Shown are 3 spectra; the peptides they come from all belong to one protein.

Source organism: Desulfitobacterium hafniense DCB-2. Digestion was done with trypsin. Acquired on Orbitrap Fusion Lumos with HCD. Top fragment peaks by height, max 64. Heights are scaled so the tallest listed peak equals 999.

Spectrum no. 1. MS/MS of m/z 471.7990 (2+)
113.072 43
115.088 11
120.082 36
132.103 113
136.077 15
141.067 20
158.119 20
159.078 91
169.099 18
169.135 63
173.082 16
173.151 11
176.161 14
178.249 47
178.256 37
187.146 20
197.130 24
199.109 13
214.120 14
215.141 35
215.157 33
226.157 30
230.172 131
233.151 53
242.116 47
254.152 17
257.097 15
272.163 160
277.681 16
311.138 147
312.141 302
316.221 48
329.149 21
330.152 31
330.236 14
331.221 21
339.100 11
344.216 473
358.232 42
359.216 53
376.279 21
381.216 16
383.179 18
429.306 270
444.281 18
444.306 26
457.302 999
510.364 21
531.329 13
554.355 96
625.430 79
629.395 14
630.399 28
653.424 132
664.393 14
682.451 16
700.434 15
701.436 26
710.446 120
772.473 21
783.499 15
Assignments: {"132.103": "y1 +L", "233.151": "y2 +T", "344.216": "b1 +[TMT6plex]-N", "457.302": "b2 +I", "554.355": "b3 +P", "653.424": "b4 +V", "710.446": "b5 +G", "215.141": "y2-H2O", "272.163": "y3-H2O", "316.221": "a1", "429.306": "a2", "625.430": "a4", "682.451": "a5", "141.067": "int GT-H2O", "159.078": "int GT", "169.135": "int PV-CO", "197.130": "int PV", "254.152": "int PVG", "230.172": "whole tag"}
Assignment: [TMT6plex]-NIPVGTL - 0.98

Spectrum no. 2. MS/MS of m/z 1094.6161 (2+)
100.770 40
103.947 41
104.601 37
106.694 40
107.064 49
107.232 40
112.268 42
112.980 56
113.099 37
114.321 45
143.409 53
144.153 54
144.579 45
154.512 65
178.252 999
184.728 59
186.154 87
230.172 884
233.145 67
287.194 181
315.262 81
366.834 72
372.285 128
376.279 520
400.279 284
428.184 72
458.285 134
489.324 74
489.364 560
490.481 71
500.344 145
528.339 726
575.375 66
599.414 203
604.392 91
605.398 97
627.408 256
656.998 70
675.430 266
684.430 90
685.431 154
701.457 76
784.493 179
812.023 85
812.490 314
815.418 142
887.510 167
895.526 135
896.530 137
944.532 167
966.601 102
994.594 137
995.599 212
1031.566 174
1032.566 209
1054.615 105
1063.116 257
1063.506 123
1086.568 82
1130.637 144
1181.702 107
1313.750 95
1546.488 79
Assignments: {"376.279": "y1 +K[TMT6plex]", "489.364": "y2 +I", "604.392": "y3 +D", "675.430": "y4 +A", "887.510": "y6 +PD", "944.532": "y7 +G", "1031.566": "y8 +S", "1130.637": "y9 +V", "287.194": "b1 +[TMT6plex]-G", "400.279": "b2 +L", "528.339": "b3 +Q", "627.408": "b4 +V", "684.430": "b5 +G", "812.490": "b6 +Q", "895.526": "b7-CH4SO", "994.594": "b8-CH4SO", "372.285": "a2", "500.344": "a3", "599.414": "a4", "784.493": "a6", "230.172": "whole tag", "896.530": "b7-CH4SO M+1", "1032.566": "y8 M+1"}
Assignment: [TMT6plex]-GLQVGQM[Oxidation]VVSGPDADIK[TMT6plex] - 0.99

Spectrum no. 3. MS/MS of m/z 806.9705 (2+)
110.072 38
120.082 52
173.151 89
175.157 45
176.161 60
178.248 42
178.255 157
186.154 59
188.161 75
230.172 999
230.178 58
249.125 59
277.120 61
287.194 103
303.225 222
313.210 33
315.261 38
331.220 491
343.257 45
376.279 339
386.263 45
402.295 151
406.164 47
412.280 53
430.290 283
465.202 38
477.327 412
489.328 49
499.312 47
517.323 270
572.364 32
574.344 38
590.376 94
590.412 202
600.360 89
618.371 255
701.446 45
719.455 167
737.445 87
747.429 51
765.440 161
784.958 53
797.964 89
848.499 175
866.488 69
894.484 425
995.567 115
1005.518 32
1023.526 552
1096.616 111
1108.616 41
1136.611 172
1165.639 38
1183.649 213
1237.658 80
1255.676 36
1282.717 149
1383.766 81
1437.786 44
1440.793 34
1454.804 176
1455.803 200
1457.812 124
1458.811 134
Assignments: {"376.279": "y1 +K[TMT6plex]", "477.327": "y2 +T", "590.412": "y3 +I", "719.455": "y4 +E", "848.499": "y5 +E", "995.567": "y6 +F", "1096.616": "y7 +T", "1183.649": "y8 +S", "1282.717": "y9 +V", "331.220": "b1 +[TMT6plex]-T", "430.290": "b2 +V", "517.323": "b3 +S", "618.371": "b4 +T", "765.440": "b5 +F", "894.484": "b6 +E", "1023.526": "b7 +E", "1136.611": "b8 +I", "1237.658": "b9 +T", "701.446": "y4-H2O", "1165.639": "y8-H2O", "412.280": "b2-H2O", "499.312": "b3-H2O", "600.360": "b4-H2O", "747.429": "b5-H2O", "1005.518": "b7-H2O", "303.225": "a1", "402.295": "a2", "489.328": "a3", "590.376": "a4", "737.445": "a5", "866.488": "a6", "1108.616": "a8", "797.964": "prec-H2O²⁺", "249.125": "int TF", "277.120": "int FE", "406.164": "int FEE", "465.202": "int STFE", "120.082": "imm. F", "230.172": "whole tag"}
Assignment: [TMT6plex]-TVSTFEEITK[TMT6plex] - 0.99

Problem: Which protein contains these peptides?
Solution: Large ribosomal subunit protein uL2 (rplB, B8G1W9).

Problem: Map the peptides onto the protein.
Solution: TVSTFEEITK (17-26), GLQVGQMVVSGPDADIK (109-125), NIPVGTL (134-140).

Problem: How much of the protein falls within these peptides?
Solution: 34 out of 276 residues (12%).